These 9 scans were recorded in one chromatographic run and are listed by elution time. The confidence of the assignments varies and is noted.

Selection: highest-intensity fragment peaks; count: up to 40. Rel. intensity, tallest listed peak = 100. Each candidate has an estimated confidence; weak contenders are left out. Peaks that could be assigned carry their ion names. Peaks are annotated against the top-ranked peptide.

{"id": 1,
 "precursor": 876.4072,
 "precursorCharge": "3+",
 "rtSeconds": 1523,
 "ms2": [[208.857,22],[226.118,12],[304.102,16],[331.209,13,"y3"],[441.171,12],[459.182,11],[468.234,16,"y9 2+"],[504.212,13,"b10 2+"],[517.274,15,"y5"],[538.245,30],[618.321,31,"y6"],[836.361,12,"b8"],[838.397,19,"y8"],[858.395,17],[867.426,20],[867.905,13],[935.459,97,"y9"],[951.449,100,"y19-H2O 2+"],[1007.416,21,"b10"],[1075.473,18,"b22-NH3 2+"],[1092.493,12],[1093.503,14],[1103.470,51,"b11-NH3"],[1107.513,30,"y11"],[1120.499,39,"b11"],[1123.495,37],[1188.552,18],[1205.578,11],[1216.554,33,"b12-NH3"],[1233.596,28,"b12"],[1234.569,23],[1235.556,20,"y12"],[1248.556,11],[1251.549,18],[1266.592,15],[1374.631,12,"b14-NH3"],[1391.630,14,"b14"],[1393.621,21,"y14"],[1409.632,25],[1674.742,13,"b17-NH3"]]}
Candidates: {"GYRGDTGENGLIGTQGDPGYTGEVGR isolated at M+1": 0.90}
Chemical formula: C109H168N34O42 | Explained intensity: 65% | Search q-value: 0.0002 | Neutral mass: 2626.200 Da (M+1 peak) | Order not shown by the fragments: G1-E8, N9-G10, G13-T14, G16-D17, G19-Y20, G22-E23, V24-R26

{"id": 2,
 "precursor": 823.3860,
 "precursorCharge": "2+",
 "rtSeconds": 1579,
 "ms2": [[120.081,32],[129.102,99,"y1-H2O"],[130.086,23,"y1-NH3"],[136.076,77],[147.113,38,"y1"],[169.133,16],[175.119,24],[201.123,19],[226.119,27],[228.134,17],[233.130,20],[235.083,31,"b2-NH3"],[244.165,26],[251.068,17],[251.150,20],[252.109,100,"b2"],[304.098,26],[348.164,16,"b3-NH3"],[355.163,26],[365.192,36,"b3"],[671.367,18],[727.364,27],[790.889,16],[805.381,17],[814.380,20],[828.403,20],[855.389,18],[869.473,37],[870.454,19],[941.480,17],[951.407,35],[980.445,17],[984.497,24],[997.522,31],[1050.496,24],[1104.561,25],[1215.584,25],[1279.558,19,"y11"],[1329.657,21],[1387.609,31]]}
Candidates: {"NHIADIDEAIEEM[Oxidation]K isolated at M+2": 0.60}
Neutral mass: 1644.757 Da (M+2 peak)

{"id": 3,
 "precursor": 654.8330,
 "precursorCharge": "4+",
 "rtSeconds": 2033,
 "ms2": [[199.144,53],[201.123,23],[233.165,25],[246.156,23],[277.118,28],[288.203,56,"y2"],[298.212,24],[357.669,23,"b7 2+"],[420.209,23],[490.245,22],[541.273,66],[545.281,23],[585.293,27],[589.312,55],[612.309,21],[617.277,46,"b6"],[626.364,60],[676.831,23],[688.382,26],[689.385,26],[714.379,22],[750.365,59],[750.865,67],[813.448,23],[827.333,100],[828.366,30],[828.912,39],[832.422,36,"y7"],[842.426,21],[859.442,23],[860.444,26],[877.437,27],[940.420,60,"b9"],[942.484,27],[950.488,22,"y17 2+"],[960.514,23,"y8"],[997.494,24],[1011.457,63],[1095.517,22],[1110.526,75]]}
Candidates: {"DHLHGGPPETADIEALKNEVSDLR isolated at M+3": 0.90}
Chemical formula: C111H177N33O40 | Explained intensity: 18% | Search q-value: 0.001 | Neutral mass: 2615.303 Da (M+3 peak) | Order not shown by the fragments: D1-G6, P8-E9, T10-L16, N18-D22, L23-R24

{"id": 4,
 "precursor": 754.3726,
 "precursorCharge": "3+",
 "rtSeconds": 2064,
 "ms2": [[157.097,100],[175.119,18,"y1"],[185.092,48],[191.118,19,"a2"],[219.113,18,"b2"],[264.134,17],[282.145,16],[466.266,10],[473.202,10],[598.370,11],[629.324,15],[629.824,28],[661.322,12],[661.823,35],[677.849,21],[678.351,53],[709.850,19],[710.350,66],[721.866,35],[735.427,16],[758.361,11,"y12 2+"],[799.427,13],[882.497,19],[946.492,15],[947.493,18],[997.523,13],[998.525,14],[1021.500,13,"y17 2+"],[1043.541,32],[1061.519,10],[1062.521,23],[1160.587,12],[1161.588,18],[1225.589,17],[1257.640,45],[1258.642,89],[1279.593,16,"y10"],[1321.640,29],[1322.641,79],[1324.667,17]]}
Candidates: {"FALENGIHVNVDNYQELER isolated at M+1": 0.60}
Neutral mass: 2260.096 Da (M+1 peak)

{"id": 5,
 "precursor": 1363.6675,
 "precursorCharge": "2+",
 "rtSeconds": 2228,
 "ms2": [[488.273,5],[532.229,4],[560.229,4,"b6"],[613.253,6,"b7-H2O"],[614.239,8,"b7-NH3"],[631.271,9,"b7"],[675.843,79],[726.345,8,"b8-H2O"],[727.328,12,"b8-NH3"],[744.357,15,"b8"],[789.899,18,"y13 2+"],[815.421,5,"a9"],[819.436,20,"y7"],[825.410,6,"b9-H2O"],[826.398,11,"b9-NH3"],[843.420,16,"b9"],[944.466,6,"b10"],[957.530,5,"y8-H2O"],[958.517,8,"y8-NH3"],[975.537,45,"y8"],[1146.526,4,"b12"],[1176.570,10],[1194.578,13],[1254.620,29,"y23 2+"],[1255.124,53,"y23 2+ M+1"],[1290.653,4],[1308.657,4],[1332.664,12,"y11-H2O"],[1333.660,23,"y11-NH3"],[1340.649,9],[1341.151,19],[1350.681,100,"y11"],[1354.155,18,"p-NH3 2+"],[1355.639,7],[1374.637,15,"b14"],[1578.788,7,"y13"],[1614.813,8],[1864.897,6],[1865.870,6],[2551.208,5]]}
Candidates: {"TDANSAALVTSDIDPYDRPFLTGER isolated at M+2": 0.90}
Chemical formula: C117H182N32O43 | Explained intensity: 72% | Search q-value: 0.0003 | Neutral mass: 2725.320 Da (M+2 peak) | Order not shown by the fragments: T1-D2, A3-A6, S11-D12, I13-D14, P15-D17, P19-R25

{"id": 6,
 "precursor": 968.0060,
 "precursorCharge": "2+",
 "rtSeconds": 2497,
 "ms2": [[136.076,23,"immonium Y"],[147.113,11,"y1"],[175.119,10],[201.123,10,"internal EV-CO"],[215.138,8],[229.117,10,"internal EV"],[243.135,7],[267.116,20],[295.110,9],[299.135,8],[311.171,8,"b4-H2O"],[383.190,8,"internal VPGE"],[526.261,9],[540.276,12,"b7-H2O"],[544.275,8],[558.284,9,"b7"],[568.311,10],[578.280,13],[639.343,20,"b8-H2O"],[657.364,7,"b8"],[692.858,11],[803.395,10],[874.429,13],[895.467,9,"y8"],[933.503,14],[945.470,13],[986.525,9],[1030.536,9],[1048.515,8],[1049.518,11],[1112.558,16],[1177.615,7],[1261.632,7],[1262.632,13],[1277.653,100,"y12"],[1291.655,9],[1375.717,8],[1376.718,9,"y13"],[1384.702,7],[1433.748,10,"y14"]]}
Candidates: {"LGASATGVPGEVSGYLAAWK isolated at M+1": 0.90}
Chemical formula: C88H136N22O27 | Explained intensity: 48% | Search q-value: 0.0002 | Neutral mass: 1933.997 Da (M+1 peak) | Order not shown by the fragments: L1-T6, P9-V12, S13-W19

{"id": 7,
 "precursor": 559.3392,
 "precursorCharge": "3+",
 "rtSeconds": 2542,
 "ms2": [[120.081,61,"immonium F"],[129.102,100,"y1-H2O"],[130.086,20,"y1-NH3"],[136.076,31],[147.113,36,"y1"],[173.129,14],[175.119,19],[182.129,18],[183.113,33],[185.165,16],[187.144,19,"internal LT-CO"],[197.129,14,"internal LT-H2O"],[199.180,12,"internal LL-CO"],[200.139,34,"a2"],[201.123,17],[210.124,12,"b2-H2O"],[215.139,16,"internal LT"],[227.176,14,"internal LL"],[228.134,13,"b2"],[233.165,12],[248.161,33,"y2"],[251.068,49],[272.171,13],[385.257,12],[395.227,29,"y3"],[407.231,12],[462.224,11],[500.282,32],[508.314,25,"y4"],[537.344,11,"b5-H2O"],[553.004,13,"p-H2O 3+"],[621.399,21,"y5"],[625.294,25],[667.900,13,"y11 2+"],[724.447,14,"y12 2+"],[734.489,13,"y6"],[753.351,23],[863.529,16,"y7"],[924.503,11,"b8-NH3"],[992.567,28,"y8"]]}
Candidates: {"QVLTLKEELLLFTK isolated at M+1": 0.99}
Chemical formula: C79H135N17O22 | Explained intensity: 63% | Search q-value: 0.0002 | Neutral mass: 1674.996 Da (M+1 peak) | Order not shown by the fragments: Q1-V2, T4-K6

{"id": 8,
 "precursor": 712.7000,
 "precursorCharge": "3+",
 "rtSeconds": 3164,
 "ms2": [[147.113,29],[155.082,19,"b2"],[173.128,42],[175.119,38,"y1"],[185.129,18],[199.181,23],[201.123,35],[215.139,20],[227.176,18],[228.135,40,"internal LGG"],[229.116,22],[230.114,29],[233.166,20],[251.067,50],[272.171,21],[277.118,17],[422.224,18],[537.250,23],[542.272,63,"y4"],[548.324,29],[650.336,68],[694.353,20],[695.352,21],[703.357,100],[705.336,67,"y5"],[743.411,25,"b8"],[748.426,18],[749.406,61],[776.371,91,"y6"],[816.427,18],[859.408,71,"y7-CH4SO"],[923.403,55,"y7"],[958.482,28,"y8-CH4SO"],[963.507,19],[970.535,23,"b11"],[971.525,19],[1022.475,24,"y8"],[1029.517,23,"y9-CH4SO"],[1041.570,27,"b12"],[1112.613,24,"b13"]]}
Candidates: {"GPSGIALFLGGAAVM[Oxidation]AYGFYR isolated at M+2": 0.99}
Chemical formula: C100H148N24O26S | Explained intensity: 45% | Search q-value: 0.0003 | Neutral mass: 2135.078 Da (M+2 peak) | Order not shown by the fragments: G1-P2, S3-F8, L9-G11, G18-Y20

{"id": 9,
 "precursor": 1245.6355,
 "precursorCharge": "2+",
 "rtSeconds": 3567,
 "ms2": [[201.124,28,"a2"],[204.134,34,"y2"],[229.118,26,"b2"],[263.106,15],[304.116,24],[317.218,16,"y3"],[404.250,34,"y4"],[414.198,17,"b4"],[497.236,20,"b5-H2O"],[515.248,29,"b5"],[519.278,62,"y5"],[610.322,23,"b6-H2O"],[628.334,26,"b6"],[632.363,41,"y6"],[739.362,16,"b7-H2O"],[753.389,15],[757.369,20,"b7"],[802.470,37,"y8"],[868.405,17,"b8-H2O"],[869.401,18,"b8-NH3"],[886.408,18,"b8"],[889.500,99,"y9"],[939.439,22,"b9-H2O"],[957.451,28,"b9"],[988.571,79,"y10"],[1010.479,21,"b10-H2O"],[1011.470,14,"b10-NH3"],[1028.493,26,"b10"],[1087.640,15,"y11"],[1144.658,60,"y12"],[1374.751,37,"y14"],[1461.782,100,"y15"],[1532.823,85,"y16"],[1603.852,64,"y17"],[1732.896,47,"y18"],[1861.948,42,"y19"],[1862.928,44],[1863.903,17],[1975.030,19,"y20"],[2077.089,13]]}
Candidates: {"DLGQTLEEAASETGVVSGLIDSIGK isolated at M+1": 0.99}
Chemical formula: C105H177N27O42 | Explained intensity: 91% | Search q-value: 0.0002 | Neutral mass: 2489.256 Da (M+1 peak) | Order not shown by the fragments: D1-L2, G3-Q4, E12-T13, G18-L19, G24-K25

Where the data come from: The sample was sourced from Pocillopora acuta. The study asks which coral proteins change at the onset of metamorphosis, from swimming planula to the metamorphosis-committed settler (stage 4). Pools of larvae from distinct brooding Pocillopora acuta parent colonies were sampled at both stages to consider maternal carry-over effects. Conditions of this sample: material: whole larvae (pool of 10); time: stage 4 settler. Enzymatic digestion was performed using trypsin. Run on Q Exactive HF, fragmented with HCD.